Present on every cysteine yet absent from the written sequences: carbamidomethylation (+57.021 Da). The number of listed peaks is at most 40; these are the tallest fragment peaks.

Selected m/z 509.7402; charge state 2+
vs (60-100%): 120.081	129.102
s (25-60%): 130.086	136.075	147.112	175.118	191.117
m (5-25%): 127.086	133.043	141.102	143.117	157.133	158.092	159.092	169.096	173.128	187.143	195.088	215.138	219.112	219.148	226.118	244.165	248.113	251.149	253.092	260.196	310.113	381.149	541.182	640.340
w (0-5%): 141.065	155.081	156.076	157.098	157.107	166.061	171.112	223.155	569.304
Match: AFCAGHDLK - 0.99
Mods: only the fixed ones; Chemical formula: C44H67N13O13S; Bonds covered: 5 of 8; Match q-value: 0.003; Neutral mass: 1017.466 Da; Residues whose order the peaks leave open: A1-F2, G5-D7
Peak labels:
mz,ion
129.102,y1-H2O
120.081,imm(F)
147.112,y1
191.117,a2
130.086,y1-NH3
133.043,imm(C(cam))
260.196,y2
310.113,internal-GHD
381.149,internal-AGHD
219.112,b2
640.340,y6
569.304,y5

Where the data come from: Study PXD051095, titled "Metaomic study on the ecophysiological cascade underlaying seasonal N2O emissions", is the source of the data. Bead-beating in TEAB/NaDOC/B-PER, TCA precipitation, urea, DTT/IAA, trypsin digestion, HLB SPE; nanoLC C18 150-min gradient on Q Exactive Plus, DDA top10 HCD. The sample: organism: wastewater treatment plant microbial community; extract: total protein, tryptic peptides. The peptides result from digestion with trypsin. Recorded with HCD fragmentation (instrument: Q Exactive Plus).